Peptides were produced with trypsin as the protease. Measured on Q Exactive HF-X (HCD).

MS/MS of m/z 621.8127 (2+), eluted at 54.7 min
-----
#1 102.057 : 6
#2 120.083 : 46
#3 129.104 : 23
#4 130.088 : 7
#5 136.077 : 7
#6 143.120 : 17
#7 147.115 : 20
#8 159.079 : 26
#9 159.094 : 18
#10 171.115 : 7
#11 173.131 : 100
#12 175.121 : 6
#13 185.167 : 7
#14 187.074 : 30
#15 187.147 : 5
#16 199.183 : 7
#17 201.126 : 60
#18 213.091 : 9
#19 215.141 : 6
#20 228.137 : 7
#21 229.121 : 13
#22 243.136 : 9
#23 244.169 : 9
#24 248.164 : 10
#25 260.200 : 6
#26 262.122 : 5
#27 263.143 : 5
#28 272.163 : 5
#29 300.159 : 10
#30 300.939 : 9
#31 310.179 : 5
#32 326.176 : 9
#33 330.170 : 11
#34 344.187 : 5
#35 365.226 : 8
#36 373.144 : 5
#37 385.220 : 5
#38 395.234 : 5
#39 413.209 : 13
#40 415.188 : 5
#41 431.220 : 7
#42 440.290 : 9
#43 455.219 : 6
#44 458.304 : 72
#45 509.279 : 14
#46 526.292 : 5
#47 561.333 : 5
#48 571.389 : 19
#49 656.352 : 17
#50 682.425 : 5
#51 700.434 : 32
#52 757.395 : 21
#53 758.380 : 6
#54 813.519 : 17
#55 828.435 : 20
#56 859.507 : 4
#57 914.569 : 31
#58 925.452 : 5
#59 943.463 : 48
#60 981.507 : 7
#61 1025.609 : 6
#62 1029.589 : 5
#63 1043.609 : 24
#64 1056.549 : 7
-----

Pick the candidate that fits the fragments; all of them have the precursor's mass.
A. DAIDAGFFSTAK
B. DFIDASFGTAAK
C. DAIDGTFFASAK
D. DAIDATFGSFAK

The answer is D.

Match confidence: high, 99%
Fragment matches:
* 120.083 = Imm-F
* 129.104 = y1-H2O
* 130.088 = y1-NH3
* 147.115 = y1
* 159.079 = a2
* 187.074 = b2
* 201.126 = y2-NH3
* 272.163 = a3
* 300.159 = b3
* 365.226 = y3
* 415.188 = b4
* 509.279 = y5
* 656.352 = y6
* 757.395 = y7
* 828.435 = y8
* 925.452 = y9-H2O
* 943.463 = y9
* 1056.549 = y10